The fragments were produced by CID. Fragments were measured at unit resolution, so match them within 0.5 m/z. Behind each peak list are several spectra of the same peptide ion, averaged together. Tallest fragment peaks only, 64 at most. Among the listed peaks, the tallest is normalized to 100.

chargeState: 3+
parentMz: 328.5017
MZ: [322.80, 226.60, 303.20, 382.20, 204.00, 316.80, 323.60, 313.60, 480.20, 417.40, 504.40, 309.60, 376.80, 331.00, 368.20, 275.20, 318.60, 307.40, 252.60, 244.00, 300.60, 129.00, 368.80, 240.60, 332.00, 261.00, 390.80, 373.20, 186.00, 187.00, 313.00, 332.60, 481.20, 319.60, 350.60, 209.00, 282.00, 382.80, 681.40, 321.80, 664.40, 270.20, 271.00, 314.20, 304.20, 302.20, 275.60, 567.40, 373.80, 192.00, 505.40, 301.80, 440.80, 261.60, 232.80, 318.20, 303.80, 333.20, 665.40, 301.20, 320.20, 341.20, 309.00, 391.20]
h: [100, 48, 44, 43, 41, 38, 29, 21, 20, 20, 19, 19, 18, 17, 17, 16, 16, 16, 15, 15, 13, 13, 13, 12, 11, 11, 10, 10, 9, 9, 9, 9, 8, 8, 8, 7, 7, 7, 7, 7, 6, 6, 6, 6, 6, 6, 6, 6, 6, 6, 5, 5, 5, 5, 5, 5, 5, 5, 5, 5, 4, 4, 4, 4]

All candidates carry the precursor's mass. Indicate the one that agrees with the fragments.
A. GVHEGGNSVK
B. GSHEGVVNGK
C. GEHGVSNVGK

Answer C: GEHGVSNVGK. The b and y ions that match come to 5 for A, 8 for B and 15 for C.

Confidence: 99%
Peak identities:
m/z 204.00: y2 +GK
m/z 303.20: y3 +V
m/z 417.40: y4 +N
m/z 504.40: y5 +S
m/z 252.60: y5++
m/z 302.20: y6++ +V
m/z 331.00: y7++ +G
m/z 480.20: b5
m/z 240.60: b5++
m/z 567.40: b6 +S
m/z 681.40: b7 +N
m/z 341.20: b7++
m/z 275.20: b6-H2O++
m/z 322.80: prec-H2O+++
m/z 481.20: b5 iso1
m/z 505.40: y5 iso1